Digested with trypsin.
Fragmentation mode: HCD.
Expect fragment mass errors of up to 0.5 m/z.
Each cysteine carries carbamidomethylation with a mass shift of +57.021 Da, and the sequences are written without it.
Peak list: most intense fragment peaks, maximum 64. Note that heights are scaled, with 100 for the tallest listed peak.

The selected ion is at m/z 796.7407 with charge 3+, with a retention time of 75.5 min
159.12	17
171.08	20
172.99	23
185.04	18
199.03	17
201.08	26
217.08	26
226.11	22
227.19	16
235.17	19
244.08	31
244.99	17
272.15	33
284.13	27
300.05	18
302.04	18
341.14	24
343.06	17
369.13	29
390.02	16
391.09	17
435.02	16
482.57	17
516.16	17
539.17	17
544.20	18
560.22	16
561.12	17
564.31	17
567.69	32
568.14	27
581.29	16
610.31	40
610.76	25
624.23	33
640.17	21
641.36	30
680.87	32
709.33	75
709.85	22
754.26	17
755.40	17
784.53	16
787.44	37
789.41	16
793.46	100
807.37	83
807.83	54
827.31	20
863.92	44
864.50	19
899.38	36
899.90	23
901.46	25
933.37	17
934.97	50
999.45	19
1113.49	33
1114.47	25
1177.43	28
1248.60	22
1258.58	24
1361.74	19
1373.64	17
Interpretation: ERGPEEEHLGILGPVIAAEVGDT [99%]
Mods: none; Chemical formula: C103H166N28O37; Monoisotopic mass: 2387.1969 Da; Mass error: +1.4 ppm; Explained intensity: 30%; Backbone bonds with an ion: 12 of 22; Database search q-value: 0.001; Measured neutral mass: 2387.200 Da; Peptide ends: one end was not made by the enzyme
Explained peaks:
159.12	17 none
171.08	20 none
172.99	23 none
185.04	18 none
199.03	17 none
201.08	26 none
217.08	26 y2-H2O
226.11	22 none
227.19	16 none
235.17	19 y2
244.08	31 none
244.99	17 none
272.15	33 none
284.13	27 none
300.05	18 none
302.04	18 none
341.14	24 none
343.06	17 b3
369.13	29 none
390.02	16 none
391.09	17 y4
435.02	16 none
482.57	17 none
516.16	17 none
539.17	17 none
544.20	18 none
560.22	16 none
561.12	17 none
564.31	17 none
567.69	32 b10++
568.14	27 none
581.29	16 none
610.31	40 none
610.76	25 none
624.23	33 b11++
640.17	21 none
641.36	30 none
680.87	32 b12++
709.33	75 b13++
709.85	22 none
754.26	17 none
755.40	17 none
784.53	16 none
787.44	37 none
789.41	16 none
793.46	100 none
807.37	83 b15++
807.83	54 none
827.31	20 b7
863.92	44 b16++
864.50	19 none
899.38	36 b17++
899.90	23 none
901.46	25 none
933.37	17 none
934.97	50 b18++
999.45	19 b19++
1113.49	33 none
1114.47	25 none
1177.43	28 none
1248.60	22 none
1258.58	24 none
1361.74	19 none
1373.64	17 none